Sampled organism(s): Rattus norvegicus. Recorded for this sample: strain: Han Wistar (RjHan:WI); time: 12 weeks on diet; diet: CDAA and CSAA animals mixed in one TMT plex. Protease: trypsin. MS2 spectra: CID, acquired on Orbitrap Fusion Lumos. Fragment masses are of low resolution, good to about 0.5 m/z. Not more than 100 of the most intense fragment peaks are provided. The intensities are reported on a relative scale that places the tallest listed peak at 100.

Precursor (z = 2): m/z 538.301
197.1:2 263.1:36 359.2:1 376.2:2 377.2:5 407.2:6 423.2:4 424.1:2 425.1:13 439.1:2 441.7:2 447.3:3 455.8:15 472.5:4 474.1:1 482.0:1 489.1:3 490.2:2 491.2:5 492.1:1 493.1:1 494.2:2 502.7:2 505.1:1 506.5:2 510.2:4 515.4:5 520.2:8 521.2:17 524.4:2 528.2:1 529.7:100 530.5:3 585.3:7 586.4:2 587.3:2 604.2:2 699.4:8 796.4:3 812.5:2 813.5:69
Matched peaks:
precursor-H2O^2 529.7
b5 813.5
y2 263.1
b4 699.4
b3 585.3
y4 491.2
y3 377.2
b5-NH3 796.4
y4+i 492.1
Proposed peptide: [+229.1629]-EIINNPF (high, 99%)
Modified residues: a TMT 6/10/11-plex tag on the N-terminus
Formula: C47[13C]4H79N10[15N]O14
Calculated mass: 1074.5913 Da
Bonds covered: 3 of 6
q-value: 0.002
Peptide ends: one end was not made by the enzyme
Residues the ladder does not order: E1-I3, P6-F7